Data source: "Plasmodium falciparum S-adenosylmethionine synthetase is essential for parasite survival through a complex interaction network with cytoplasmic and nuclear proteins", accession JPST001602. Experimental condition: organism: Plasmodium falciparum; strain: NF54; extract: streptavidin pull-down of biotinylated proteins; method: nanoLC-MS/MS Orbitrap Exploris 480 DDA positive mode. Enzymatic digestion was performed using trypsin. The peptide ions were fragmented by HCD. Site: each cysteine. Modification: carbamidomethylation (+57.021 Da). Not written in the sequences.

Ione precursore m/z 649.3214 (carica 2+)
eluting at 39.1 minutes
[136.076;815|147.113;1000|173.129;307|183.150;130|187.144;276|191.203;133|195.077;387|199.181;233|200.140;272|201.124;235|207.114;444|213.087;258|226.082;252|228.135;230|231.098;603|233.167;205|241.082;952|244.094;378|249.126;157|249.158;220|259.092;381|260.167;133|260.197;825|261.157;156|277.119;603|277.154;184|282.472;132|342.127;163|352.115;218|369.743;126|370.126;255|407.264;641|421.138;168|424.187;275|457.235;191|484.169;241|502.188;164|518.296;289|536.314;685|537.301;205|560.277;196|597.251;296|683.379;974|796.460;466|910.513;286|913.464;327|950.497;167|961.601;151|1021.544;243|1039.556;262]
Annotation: 147.11 [y1], 260.20 [y2], 407.26 [y3], 536.31 [y4], 683.38 [y5], 796.46 [y6], 910.51 [y7], 1039.56 [y8], 259.09 [b2], 502.19 [b4], 518.30 [y4-18], 1021.54 [y8-18], 241.08 [b2-18], 370.13 [b3-18], 484.17 [b4-18], 597.25 [b5-18], 231.10 [a2], 200.14 [int NL-28], 226.08 [int EN-18], 228.14 [int NL], 244.09 [int EN], 249.13 [int FE-28], 277.12 [int FE], 424.19 [int FEF]
Likeliest peptide: EEENLFEFLK - 0.99
Chemical formula: C60H88N12O20
Monoisotopic mass: 1296.6238 Da
Mass error: +3.4 ppm
Cleavages seen: 8 of 9
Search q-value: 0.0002
Stretches of unproven order: none